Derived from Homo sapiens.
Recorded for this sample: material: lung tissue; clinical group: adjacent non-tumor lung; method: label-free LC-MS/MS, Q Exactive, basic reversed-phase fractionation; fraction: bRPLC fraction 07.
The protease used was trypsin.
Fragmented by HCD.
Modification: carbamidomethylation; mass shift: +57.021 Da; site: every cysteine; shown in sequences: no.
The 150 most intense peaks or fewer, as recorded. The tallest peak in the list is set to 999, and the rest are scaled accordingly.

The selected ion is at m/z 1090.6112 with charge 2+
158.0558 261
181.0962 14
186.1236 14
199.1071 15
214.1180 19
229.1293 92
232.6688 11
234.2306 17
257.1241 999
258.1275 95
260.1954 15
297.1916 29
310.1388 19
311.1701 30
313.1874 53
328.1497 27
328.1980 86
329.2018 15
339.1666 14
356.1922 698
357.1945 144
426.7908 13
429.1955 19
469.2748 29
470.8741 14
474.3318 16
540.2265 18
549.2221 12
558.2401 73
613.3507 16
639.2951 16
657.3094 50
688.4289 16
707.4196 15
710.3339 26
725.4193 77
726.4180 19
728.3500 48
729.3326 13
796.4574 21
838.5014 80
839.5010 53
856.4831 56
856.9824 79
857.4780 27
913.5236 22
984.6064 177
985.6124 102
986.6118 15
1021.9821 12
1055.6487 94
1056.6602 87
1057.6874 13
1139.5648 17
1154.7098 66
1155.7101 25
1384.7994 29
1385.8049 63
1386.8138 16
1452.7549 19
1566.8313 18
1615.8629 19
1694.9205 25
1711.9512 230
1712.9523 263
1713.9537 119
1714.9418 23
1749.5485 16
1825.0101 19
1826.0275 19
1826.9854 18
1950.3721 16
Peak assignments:
b1	158.0558
PT-H2O internal	181.0962
PT internal	199.1071
a2	229.1293
b2	257.1241
b2 isotope	258.1275
y2	260.1954
PAK internal	297.1916
PTE-H2O internal	310.1388
PTE internal	328.1497
a3	328.1980
a3 isotope	329.2018
b3-NH3	339.1666
b3	356.1922
b3 isotope	357.1945
PTET internal	429.1955
b4	469.2748
y4	474.3318
PTETE internal	558.2401
PTETEV internal	657.3094
y6	688.4289
y16++	856.4831
y16++ isotope	856.9824
y16++ 2nd isotope	857.4780
y9	984.6064
y9 isotope	985.6124
y9 2nd isotope	986.6118
y10	1055.6487
y10 isotope	1056.6602
y11	1154.7098
y11 isotope	1155.7101
y13	1384.7994
y16-NH3	1694.9205
y16	1711.9512
y16 isotope	1712.9523
y16 2nd isotope	1713.9537
y17	1825.0101
y17 isotope	1826.0275
Interpretation: [Carbamyl]-NVVLPTETEVAPAKDVTLLK
Est. probability: 0.99
Modifications: carbamylation on the N-terminus; Molecular formula: C97H166N24O32; Error: -1.0 ppm; Bonds covered: 11 of 19; Source protein: Microtubule-associated protein 4 (MAP4, P27816); Position in protein: 333-352; Protein's organism: Homo sapiens; Observed mass: 2179.208 Da